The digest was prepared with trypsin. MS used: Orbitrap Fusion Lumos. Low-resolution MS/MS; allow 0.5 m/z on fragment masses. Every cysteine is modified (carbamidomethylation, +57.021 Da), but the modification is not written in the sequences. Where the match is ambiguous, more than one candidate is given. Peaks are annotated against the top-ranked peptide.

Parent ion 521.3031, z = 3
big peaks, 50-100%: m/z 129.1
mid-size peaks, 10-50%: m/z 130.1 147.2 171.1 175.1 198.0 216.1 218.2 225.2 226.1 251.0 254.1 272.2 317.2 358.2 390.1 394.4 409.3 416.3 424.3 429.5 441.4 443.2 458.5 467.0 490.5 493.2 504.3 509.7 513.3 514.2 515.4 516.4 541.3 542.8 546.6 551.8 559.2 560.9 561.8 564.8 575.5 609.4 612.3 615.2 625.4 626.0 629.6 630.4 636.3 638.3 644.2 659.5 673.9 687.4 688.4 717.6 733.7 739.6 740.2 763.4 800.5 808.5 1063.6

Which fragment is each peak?
| m/z | ion |
|---|---|
| 129.1 | y1-H2O |
| 147.2 | y1 |
| 216.1 | b2 |
| 218.2 | y2 |
| 317.2 | y3 |
| 416.3 | y4 |
| 429.5 | b8-H2O++ |
| 467.0 | b9++ |
| 546.6 | y10++ |
| 564.8 | b11-H2O++ |
| 612.3 | y6-H2O |
| 625.4 | y12++ |
| 630.4 | y6 |
| 673.9 | y13++ |
| 687.4 | y7 |
| 717.6 | y14++ |
| 800.5 | y8 |

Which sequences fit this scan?
KSPSAYKLGDVVVAK
Confidence: 0.99

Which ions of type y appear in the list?
y1, y2, y3, y4, y6, y7, y8, y10, y12, y13 and y14.

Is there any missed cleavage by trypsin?
The enzyme failed to cut after K1 and K7, giving a count of 2.